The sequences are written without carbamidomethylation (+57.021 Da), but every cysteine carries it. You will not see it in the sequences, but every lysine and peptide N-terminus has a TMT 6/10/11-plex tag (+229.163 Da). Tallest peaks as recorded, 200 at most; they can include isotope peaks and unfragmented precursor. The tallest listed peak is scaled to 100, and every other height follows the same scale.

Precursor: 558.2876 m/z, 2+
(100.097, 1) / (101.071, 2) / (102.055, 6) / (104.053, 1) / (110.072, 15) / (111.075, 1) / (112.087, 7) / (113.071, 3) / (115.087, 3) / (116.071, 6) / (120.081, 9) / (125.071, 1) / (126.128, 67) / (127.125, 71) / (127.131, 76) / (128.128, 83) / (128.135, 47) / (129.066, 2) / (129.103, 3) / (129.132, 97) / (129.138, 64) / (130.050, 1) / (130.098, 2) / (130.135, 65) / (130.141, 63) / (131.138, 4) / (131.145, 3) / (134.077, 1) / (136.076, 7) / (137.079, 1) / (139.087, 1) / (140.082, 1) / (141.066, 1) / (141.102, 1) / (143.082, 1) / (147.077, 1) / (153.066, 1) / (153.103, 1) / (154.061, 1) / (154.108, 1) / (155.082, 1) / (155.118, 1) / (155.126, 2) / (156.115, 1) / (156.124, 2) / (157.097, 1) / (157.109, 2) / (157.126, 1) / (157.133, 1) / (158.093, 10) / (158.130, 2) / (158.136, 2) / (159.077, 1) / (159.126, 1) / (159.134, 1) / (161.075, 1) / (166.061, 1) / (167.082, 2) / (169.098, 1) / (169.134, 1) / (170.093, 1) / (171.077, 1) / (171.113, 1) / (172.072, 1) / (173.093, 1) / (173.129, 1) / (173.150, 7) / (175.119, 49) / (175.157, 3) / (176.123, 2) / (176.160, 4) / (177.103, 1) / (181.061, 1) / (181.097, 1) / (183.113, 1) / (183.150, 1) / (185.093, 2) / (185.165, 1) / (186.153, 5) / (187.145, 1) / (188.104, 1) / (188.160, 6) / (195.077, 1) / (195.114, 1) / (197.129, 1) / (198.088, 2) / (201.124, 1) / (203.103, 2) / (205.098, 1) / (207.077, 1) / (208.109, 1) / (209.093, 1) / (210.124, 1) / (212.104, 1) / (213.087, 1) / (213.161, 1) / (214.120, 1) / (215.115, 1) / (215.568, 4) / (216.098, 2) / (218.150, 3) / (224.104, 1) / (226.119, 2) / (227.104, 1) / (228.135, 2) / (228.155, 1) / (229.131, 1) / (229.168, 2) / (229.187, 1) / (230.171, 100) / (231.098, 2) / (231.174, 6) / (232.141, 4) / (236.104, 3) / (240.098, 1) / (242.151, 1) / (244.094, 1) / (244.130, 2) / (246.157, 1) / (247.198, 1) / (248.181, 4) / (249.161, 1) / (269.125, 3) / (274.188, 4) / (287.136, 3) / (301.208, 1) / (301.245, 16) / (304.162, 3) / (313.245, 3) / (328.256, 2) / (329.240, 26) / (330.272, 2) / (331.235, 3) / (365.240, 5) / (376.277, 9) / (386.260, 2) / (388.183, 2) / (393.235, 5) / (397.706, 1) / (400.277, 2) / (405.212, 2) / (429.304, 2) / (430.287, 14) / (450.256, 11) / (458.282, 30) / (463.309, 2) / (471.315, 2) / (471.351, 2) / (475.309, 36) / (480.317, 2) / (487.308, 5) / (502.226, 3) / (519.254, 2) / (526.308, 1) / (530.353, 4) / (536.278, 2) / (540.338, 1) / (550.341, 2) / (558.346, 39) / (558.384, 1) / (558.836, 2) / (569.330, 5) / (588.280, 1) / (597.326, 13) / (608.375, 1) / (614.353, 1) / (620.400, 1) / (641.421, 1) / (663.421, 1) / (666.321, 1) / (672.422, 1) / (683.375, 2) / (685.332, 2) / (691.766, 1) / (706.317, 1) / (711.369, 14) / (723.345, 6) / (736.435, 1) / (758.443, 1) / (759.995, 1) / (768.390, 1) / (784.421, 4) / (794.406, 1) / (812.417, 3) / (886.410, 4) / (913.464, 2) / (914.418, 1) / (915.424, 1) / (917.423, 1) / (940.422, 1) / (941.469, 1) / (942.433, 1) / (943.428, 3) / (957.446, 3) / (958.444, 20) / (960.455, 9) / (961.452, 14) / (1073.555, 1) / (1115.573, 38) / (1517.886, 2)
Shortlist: {"YGFNTER": "99%"}
Modifications: only the fixed ones
Theoretical neutral mass: 1114.5610 Da
Precursor mass error: -0.3 ppm
Bonds covered: 6 of 6
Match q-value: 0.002
From protein: Putative ATP-dependent RNA helicase DHX57 (DHX57, Q6P158)
Explained peaks: y1 = 175.119, y2 = 304.162, y3 = 405.212, y4 = 519.254, y5 = 666.321, y6 = 723.345, b1 = 393.235, b2 = 450.256, b3 = 597.326, b4 = 711.369, b5 = 812.417, y1-H2O = 157.109, y1-NH3 = 158.093, y2-NH3 = 287.136, y3-NH3 = 388.183, y4-NH3 = 502.226, y6-NH3 = 706.317, b5-H2O = 794.406, a1 = 365.240, a3 = 569.330, a4 = 683.375, a5 = 784.421, p = 1115.573, Imm-E = 102.055, Imm-R-NH3 = 112.087, Imm-F = 120.081, Imm-Y = 136.076, tag ion = 230.171, tag reporter = 126.128, tag reporter = 127.125, tag reporter = 127.131, tag reporter = 128.128, tag reporter = 128.135, tag reporter = 129.132, tag reporter = 129.138, tag reporter = 130.135, tag reporter = 130.141, tag reporter = 131.138, tag reporter = 131.145, Imm-Y iso1 = 137.079, y1 iso1 = 176.123, tag ion iso1 = 231.174

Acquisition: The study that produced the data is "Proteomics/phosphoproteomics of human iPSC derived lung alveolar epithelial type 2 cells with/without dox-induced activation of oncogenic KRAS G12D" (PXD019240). Source species: Homo sapiens. Experimental condition: strain: iPSC line with NKX2-1 GFP and SFTPC tdTomato reporters; material: iPSC-derived alveolar epithelial type 2 cells; genotype: doxycycline-inducible KRAS G12D in AAVS1; extract: whole proteome; tmt mix: doxycycline vs vehicle. Protease used: trypsin. Data acquired on Q Exactive HF-X. Charge deconvolution was applied to those fragments whose charge was readable.